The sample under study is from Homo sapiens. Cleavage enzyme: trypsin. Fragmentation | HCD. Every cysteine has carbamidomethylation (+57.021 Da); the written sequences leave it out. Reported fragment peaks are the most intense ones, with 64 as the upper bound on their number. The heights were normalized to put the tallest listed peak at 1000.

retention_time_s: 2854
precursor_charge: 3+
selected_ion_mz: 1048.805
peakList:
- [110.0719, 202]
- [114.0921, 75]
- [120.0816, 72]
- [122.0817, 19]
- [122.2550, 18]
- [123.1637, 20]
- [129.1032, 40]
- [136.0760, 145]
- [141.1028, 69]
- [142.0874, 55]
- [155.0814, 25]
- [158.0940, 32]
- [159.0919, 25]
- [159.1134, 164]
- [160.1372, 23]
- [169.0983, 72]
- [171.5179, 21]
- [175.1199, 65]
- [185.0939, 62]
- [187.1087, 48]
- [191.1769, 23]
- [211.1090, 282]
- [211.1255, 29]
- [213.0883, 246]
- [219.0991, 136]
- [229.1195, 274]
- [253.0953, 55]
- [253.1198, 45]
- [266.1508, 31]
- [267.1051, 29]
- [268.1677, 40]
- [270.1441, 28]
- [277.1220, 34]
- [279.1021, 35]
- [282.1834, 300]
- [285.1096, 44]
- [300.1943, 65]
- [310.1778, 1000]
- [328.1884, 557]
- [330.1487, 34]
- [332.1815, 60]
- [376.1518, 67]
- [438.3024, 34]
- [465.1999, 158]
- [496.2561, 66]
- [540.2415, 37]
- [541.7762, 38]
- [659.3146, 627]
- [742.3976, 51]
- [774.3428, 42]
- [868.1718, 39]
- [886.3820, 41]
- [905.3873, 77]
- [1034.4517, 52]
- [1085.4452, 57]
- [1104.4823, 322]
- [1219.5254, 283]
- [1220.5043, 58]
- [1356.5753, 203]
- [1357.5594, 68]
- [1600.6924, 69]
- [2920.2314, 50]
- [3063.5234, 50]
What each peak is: 110.07 -> immonium H, 136.08 -> immonium Y, 158.09 -> y1-NH3+, 175.12 -> y1+, 270.14 -> b3-CH4SO+, 282.18 -> int(SVI-H2O), 300.19 -> int(SVI), 496.26 -> y4+, 659.31 -> y5+, 774.34 -> y6+, 886.38 -> b16-NH3++, 905.39 -> y7+, 1085.45 -> y18++, 1104.48 -> y9+, 1219.53 -> y10+, 1356.58 -> y11+, 1600.69 -> y13+
Candidate sequences:
1. M[Oxidation]VSVINTVDTSHEDMIHDAQMDYYGTR (confidence 90%)
Backbone bonds with an ion: 10 of 26 | From protein: Protein SEC13 homolog (SEC13, P55735) | Species: Homo sapiens | Residues the ladder does not order: M1-D9, T10-D14, M15-I16, A19-Q20, Y24-T26